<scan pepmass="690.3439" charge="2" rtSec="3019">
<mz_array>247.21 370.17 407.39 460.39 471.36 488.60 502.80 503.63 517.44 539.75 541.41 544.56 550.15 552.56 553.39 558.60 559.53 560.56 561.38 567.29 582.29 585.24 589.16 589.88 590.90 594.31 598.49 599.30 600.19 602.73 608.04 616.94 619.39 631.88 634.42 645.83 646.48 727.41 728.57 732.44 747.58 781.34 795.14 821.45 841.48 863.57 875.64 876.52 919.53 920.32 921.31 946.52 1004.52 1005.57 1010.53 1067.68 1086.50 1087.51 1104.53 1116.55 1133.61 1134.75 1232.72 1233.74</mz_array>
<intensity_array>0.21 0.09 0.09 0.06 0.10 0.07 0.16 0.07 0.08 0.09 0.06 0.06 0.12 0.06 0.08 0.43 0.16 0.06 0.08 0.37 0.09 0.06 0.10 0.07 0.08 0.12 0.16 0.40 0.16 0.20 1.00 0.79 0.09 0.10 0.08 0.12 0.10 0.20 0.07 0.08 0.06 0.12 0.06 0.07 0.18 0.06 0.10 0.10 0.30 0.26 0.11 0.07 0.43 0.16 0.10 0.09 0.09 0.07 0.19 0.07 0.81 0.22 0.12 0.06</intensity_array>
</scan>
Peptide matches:
#1 KIQTQQNYEVE: secure, 99%
Mods: none | Chemical formula: C59H94N16O22 | Precursor error: +0.3 ppm | Cleavages seen: 8 of 10 | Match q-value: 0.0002 | Protein: UV excision repair protein rhp23 (rhp23, O74803) | Protein's organism: Schizosaccharomyces pombe | Observed mass: 1378.673 Da
Annotated peaks: 1133.61 -> b9, 616.94 -> b10²⁺, 1004.52 -> b8, 599.30 -> b5, 567.29 -> b9²⁺, 1134.75 -> b9 isotope, 247.21 -> y2, 727.41 -> b6, 841.48 -> b7, 502.80 -> b8²⁺, 1005.57 -> b8 isotope, 600.19 -> b5 isotope, 1232.72 -> b10, 781.34 -> y6, 471.36 -> b4, 1010.53 -> y8, 370.17 -> b3, 582.29 -> b5-NH3, 1116.55 -> b9-NH3, 728.57 -> b6 isotope

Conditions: The biological material was derived from Schizosaccharomyces pombe OY26. Sample details: strain: oy26; material: whole cell lysate; extract: in-gel digest with GluC. The protein sample was treated with Glu-C for digestion. Instrument: LTQ Orbitrap Elite (fragmentation by CID). Fragment masses are of low resolution, good to about 0.5 m/z.